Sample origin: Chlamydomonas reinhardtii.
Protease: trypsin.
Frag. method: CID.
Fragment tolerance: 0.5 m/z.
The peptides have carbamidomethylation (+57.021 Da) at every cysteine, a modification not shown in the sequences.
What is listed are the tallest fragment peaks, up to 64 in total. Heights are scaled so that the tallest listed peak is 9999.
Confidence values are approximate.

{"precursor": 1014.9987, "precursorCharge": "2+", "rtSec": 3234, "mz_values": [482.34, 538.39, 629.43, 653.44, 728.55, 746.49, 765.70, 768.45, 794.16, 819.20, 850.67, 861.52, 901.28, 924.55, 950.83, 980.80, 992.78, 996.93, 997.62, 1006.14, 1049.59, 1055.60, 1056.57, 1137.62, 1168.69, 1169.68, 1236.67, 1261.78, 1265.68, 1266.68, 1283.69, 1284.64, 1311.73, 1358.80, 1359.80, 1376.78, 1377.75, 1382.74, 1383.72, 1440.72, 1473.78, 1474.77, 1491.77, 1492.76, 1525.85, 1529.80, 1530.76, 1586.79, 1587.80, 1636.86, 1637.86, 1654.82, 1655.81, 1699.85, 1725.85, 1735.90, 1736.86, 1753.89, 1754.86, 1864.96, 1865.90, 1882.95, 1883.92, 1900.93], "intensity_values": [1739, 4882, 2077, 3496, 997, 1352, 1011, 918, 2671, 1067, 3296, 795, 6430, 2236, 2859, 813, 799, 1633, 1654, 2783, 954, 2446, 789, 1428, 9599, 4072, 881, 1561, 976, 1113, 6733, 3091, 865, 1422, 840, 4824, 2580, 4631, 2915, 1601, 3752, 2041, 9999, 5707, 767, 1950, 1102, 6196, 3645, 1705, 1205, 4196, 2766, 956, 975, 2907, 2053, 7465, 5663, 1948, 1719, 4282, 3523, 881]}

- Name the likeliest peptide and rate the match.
  #1 EVTLGFVDLMRDDYVEK: almost certain

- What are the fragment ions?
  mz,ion
538.39,y4
653.44,y5
768.45,y6
924.55,y7
1055.60,y8
1168.69,y9
1283.69,y10
1382.74,y11
1529.80,y12
765.70,y12^2
1586.79,y13
794.16,y13^2
1699.85,y14
850.67,y14^2
901.28,y15^2
950.83,y16^2
746.49,b7
861.52,b8
1261.78,b11
1376.78,b12
1491.77,b13
1654.82,b14
1753.89,b15
1882.95,b16
1265.68,y10-18
1266.68,y10-17
482.34,b5-18
629.43,b6-18
728.55,b7-18
1358.80,b12-18
1473.78,b13-18
1636.86,b14-18
1735.90,b15-18
1864.96,b16-18
1006.14,prec-18^2
1056.57,y8 13C
1169.68,y9 13C
1284.64,y10 13C
1359.80,b12-18 13C
1377.75,b12 13C
1383.72,y11 13C
1492.76,b13 13C
1530.76,y12 13C
1587.80,y13 13C
1655.81,b14 13C
1754.86,b15 13C
1883.92,b16 13C

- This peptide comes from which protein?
  Ribulose bisphosphate carboxylase large chain (rbcL, P00877), residues 340 to 356.

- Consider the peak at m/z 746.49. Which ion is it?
  The peak at m/z 746.49 is the ion b7, which here means the first 7 residues (EVTLGFV), charge 1+.

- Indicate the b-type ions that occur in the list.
  b7, b8, b11, b12, b13, b14, b15 and b16.